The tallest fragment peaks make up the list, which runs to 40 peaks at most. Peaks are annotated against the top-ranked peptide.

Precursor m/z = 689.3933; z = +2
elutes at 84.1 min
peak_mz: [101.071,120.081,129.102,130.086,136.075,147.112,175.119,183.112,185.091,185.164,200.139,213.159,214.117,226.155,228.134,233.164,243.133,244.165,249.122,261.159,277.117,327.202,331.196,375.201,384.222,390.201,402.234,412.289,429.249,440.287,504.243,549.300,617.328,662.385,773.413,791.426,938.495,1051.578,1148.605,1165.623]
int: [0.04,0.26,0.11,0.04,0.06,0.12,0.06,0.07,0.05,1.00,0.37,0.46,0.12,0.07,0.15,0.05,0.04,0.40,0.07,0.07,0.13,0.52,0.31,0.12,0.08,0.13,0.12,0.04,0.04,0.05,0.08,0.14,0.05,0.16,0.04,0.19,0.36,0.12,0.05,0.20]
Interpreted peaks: F immonium = 120.081, y_1-H2O = 129.102, y_1-NH3 = 130.086, y_1 = 147.112, internal SP = 185.091, a_2 = 185.164, internal NL-CO = 200.139, b_2 = 213.159, internal VN = 214.117, y_2-H2O = 226.155, internal NL = 228.134, internal LF-CO = 233.164, internal EL = 243.133, y_2 = 244.165, internal FE-CO = 249.122, internal LF = 261.159, internal FE = 277.117, b_3 = 327.202, y_3 = 331.196, internal NLF = 375.201, y_4-H2O = 384.222, internal LFE = 390.201, y_4 = 402.234, a_4 = 412.289, b_4 = 440.287, internal NLFE = 504.243, y_5 = 549.300, y_6 = 662.385, y_7-H2O = 773.413, y_7 = 791.426, y_8 = 938.495, y_9 = 1051.578, y_10-NH3 = 1148.605, y_10 = 1165.623
Best hit: LVNLFELFASPK (secure)
PTMs: none | Calculated mass: 1376.7704 Da | Error: +1.2 ppm | Matched intensity: 95% | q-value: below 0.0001 | Taxon: Phaeodactylum tricornutum | Neutral mass: 1376.772 Da | Order not shown by the fragments: L1-V2

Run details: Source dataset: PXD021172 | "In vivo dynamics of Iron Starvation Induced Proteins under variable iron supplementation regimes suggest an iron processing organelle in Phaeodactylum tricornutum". The sample material stems from Phaeodactylum tricornutum. Recorded for this sample: material: cells. Enzyme: trypsin. MS instrument: Q Exactive Plus.